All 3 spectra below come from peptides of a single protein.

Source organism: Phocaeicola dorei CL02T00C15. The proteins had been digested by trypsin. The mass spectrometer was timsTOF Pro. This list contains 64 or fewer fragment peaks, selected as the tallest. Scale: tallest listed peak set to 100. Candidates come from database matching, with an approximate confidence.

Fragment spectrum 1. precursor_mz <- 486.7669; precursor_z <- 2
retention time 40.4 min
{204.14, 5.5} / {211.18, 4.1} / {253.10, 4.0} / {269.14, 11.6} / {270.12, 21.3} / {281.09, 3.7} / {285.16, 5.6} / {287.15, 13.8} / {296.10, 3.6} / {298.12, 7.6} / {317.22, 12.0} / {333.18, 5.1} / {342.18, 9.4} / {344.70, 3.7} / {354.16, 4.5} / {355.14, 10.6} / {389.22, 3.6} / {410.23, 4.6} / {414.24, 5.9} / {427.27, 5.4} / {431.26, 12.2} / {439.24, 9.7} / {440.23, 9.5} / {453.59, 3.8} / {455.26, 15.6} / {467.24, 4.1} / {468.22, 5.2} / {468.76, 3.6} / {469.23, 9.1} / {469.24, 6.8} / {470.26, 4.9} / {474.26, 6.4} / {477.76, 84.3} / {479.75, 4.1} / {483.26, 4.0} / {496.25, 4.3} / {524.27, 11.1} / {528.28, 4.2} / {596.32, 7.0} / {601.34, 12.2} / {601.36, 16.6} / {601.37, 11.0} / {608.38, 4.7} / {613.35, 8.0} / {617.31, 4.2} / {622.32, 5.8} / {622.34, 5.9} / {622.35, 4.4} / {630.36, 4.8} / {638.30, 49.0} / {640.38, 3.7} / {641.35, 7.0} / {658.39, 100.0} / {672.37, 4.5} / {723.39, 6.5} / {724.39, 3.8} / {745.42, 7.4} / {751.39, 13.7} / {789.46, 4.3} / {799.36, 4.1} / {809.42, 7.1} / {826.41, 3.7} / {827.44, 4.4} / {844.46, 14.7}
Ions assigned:
y7 658.39
parent-H2O(2+) 477.76
b6-H2O 638.30
y8 844.46
a2 287.15
b7-H2O 751.39
y4 431.26
y3 317.22
b5-H2O 524.27
y6 601.37
b3-NH3 355.14
internal-GLGN 342.18
b2-NH3 298.12
y4-NH3 414.24
internal-LGN 285.16
y2 204.14
b4-NH3 468.22
b3-H2O 354.16
y8-NH3 827.44
b4-H2O 467.24
b8 826.41
Top hit: QWGLGNIGK 0.99

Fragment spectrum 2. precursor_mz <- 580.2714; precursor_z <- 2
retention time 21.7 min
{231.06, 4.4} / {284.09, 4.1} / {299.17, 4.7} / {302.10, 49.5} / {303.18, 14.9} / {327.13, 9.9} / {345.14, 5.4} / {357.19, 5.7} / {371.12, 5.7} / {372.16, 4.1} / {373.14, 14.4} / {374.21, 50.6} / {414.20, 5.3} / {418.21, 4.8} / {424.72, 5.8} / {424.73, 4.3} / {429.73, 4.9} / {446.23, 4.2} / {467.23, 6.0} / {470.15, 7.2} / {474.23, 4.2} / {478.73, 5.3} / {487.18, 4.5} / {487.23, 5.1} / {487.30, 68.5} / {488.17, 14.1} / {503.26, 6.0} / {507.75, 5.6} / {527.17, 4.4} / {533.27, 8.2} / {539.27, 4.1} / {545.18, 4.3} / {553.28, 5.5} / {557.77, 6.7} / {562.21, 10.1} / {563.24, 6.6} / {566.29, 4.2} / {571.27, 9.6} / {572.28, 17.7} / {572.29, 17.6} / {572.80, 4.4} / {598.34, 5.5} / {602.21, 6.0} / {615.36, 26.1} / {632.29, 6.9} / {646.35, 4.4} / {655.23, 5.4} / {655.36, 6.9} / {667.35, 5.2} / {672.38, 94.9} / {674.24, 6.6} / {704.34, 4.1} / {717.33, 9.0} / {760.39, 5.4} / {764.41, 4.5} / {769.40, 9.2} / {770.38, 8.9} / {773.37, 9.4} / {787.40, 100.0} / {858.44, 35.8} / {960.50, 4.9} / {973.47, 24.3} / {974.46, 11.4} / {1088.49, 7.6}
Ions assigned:
y8 787.40
y7 672.38
y5 487.30
y4 374.21
b3 302.10
y9 858.44
y6 615.36
y10 973.47
y3 303.18
b4 373.14
b5 488.17
parent-H2O(2+) 571.27
y8-H2O 769.40
y8-NH3 770.38
y11 1088.49
b5-H2O 470.15
y7-NH3 655.36
y4-NH3 357.19
y6-NH3 598.34
b7-H2O 655.23
a4 345.14
internal-DGQL 414.20
y10-NH3(2+) 478.73
y10(2+) 487.23
y9(2+) 429.73
internal-GQL 299.17
internal-DD 231.06
b6-H2O 527.17
b6 545.18
b3-H2O 284.09
Top hit: ADDADGQLAGAR 0.99

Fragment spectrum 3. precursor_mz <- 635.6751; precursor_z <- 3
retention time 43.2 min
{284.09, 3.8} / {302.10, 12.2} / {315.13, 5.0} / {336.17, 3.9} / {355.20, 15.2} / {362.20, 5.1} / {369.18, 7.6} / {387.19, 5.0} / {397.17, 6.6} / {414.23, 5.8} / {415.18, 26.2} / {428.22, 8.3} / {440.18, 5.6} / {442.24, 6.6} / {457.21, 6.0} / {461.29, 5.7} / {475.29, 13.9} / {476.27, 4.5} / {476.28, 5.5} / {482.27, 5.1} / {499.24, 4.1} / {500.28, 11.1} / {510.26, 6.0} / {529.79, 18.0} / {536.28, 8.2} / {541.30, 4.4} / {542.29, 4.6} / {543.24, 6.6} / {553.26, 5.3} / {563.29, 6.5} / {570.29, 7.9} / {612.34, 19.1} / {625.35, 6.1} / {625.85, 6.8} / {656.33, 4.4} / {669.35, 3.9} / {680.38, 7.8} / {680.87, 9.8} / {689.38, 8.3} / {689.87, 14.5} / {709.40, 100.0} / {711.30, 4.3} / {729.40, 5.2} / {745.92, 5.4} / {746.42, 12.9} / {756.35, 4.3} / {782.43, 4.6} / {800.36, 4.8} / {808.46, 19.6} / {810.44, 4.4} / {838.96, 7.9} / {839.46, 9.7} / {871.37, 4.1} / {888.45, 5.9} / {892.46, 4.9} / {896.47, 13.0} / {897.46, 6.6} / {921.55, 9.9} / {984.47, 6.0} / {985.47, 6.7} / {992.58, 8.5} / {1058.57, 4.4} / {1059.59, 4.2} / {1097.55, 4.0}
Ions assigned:
y7 709.40
b4 415.18
y8 808.46
y6 612.34
y7(2+) 355.20
y5 475.29
y18(2+) 896.47
internal-DGE 302.10
y9 921.55
y14-NH3(2+) 680.87
y17(2+) isotope 839.46
y10 992.58
y14(2+) 689.38
internal-GELQ 428.22
y17(2+) 838.96
y14-H2O(2+) 680.38
y13(2+) isotope 625.85
b10 isotope 985.47
b4-H2O 397.17
internal-PHIGAS 563.29
y13(2+) 625.35
b5-H2O 510.26
b10 984.47
y9(2+) 461.29
y15(2+) 745.92
y4 362.20
internal-QAD 315.13
a4 387.19
b6 656.33
y16(2+) 810.44
b11 1097.55
internal-DGE-H2O 284.09
Top hit: IDGELQADAALVPHIGASK 0.99

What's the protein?
Phosphate acetyltransferase (pta, A0AAP2H308).

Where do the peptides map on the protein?
QWGLGNIGK (58-66), ADDADGQLAGAR (116-127), IDGELQADAALVPHIGASK (241-259).

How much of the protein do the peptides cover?
Covered residues: 40/337 (12%).